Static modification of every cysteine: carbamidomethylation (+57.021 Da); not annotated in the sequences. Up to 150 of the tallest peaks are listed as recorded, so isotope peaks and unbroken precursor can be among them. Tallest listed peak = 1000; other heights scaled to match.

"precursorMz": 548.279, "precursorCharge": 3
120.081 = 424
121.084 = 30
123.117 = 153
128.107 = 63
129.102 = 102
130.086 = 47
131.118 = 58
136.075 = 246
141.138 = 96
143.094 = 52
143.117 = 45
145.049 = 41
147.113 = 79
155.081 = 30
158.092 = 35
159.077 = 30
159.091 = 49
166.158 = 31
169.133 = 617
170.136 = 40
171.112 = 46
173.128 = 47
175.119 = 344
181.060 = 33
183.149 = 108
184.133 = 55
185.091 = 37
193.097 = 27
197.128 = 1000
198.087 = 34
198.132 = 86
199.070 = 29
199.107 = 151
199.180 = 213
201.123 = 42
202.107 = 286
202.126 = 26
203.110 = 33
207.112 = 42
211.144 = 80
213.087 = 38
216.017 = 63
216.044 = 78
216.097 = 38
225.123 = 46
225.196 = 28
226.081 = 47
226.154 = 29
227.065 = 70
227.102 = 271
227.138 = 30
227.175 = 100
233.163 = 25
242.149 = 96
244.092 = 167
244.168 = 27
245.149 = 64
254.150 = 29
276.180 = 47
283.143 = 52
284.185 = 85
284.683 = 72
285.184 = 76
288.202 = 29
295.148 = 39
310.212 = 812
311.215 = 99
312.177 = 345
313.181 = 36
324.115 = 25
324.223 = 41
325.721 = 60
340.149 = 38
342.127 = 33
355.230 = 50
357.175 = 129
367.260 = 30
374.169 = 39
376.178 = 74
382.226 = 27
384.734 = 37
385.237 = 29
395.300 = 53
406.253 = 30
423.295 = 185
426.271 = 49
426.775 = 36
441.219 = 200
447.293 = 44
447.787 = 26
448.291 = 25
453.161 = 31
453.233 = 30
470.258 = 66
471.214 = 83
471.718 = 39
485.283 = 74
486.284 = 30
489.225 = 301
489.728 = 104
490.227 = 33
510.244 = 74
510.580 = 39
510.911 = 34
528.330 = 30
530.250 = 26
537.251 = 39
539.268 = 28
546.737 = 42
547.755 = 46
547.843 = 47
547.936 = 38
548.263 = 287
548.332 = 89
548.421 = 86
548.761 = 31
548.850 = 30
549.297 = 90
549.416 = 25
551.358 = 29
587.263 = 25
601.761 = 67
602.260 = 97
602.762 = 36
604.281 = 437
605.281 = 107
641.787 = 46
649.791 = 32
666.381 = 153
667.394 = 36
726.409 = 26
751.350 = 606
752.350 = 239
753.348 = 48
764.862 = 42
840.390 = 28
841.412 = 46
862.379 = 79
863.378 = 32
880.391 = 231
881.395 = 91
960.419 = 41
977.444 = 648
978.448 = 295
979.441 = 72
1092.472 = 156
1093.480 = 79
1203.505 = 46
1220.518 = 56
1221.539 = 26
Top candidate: [+26.0157]-VALLQDPEFYEHR
Confidence in the match: 90%
Modifications: an acetaldehyde adduct on the N-terminus
Calculated monoisotopic mass: 1641.8151 Da
Explained intensity: 67%
Backbone bonds with an ion: 11 of 12
Observed mass: 1641.815 Da
Residues the ladder does not order: V1-A2
Fragment matches: 197.13 is b2, 310.21 is b3, 977.44 is y7, 169.13 is a2, 751.35 is y5, 604.28 is y4, 120.08 is imm. F, 312.18 is y2, 175.12 is y1, 489.23 is y7^2, 978.45 is y7+i, 227.10 is internal PE, 136.08 is imm. Y, 752.35 is y5+i, 880.39 is y6, 199.18 is internal LL-CO, 441.22 is y3, 423.30 is b4, 244.09 is internal QD, 1092.47 is y8, 666.38 is b6, 199.11 is internal PE-CO, 357.18 is internal LQD, 605.28 is y4+i, 489.73 is y7^2+i, 227.18 is internal LL, 311.22 is b3+i, 602.26 is y9-NH3^2, 242.15 is internal LQ, 881.40 is y6+i, 198.13 is b2+i, 862.38 is y6-H2O, 1093.48 is y8+i, 376.18 is y5^2, 601.76 is y9-H2O^2, 470.26 is internal LLQD, 395.30 is a4, 355.23 is internal LLQ, 426.27 is internal ALLQ, 753.35 is y5+2i, 1203.51 is y9-NH3, 960.42 is y7-NH3, 170.14 is a2+i, 295.15 is y2-NH3, 374.17 is internal PEF, 213.09 is internal DP, 216.10 is internal QD-CO, 185.09 is internal DP-CO, 313.18 is y2+i, 602.76 is y9-NH3^2+i, 158.09 is y1-NH3, 342.13 is internal DPE, 490.23 is y7^2+2i, 863.38 is y6-H2O+i, 121.08 is imm. F+i, 551.36 is b5, 324.12 is internal DPE-H2O

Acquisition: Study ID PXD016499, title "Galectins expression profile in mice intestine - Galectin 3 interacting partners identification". Source species: Mus musculus. Conditions of this sample: strain: C57BL/6; material: jejunum enterocytes. The enzyme used for digestion was trypsin. MS/MS fragmentation: HCD.